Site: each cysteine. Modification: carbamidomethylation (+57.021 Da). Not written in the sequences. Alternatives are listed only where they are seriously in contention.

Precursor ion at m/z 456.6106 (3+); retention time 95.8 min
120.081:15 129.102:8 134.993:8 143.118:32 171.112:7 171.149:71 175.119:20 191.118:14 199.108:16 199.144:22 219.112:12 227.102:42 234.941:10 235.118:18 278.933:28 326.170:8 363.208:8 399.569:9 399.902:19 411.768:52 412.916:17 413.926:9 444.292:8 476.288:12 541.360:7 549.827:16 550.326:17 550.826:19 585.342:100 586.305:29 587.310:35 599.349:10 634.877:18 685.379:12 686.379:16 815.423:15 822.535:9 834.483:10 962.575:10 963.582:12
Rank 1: VVAFEPLAPIRR (99%)
Mods: none; Calculated mass: 1366.8085 Da; Intensity explained: 62%; Bond coverage: 7 of 11; Taxon: Pseudomonas aeruginosa; Measured neutral mass: 1366.810 Da; Stretches of unproven order: P6-A8, P9-R11
Peak annotations:
ion	m/z
imm. F	120.081
internal VA-CO	143.118
internal VA	171.112
a2	171.149
y1	175.119
internal AF-CO	191.118
internal EP-CO	199.108
b2	199.144
internal AF	219.112
internal EP	227.102
y7²⁺	411.768
y8²⁺	476.288
y4	541.360
y9²⁺	549.827
y9²⁺ M+1	550.326
y9²⁺ M+2	550.826
y10²⁺	585.342
y11²⁺	634.877
y7	822.535

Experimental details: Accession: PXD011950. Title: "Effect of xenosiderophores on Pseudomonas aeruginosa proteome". The specimen is from Pseudomonas aeruginosa PAO1. Conditions of this sample: strain: PAO1; material: cell lysate; medium: iron-starvation medium. Proteolysis: trypsin. Tandem mass spectra were obtained on Q Exactive.